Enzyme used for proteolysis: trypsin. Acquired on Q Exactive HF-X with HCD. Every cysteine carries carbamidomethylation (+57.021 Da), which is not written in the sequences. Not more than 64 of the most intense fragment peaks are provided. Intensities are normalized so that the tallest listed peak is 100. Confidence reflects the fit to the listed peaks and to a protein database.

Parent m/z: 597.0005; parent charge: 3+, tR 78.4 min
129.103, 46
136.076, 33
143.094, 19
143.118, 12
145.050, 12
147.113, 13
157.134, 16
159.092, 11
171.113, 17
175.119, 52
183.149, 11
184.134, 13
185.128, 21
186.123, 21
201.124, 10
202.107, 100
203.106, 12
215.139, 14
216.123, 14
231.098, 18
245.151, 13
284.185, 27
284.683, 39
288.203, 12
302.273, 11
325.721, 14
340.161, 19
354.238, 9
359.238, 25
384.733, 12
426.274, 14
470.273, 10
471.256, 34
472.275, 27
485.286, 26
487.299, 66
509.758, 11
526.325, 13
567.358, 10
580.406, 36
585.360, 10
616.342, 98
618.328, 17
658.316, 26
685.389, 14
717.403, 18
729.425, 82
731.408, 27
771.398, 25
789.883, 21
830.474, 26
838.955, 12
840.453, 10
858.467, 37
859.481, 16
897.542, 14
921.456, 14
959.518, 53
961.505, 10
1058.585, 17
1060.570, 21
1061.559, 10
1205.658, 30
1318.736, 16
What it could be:
1. IGDGKIFVTELEQAIR	0.99
Mods: none
Calculated mass: 1787.9781 Da
Precursor mass error: +0.8 ppm
Intensity explained: 48%
Backbone bonds with an ion: 12 of 15
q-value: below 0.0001
Stretches of unproven order: I1-G2, D3-K5
Peak identities: 143.118 is a2 | 157.134 is internal AI-CO | 171.113 is b2 | 175.119 is y1 | 185.128 is internal AI | 186.123 is internal GK | 201.124 is internal VT | 231.098 is internal TE | 288.203 is y2 | 359.238 is y3 | 470.273 is y4-NH3 | 471.256 is b5 | 487.299 is y4 | 616.342 is y5 | 729.425 is y6 | 731.408 is b7 | 830.474 is b8 | 840.453 is y7-H2O | 858.467 is y7 | 959.518 is y8 | 1058.585 is y9 | 1060.570 is b10 | 1205.658 is y10 | 1318.736 is y11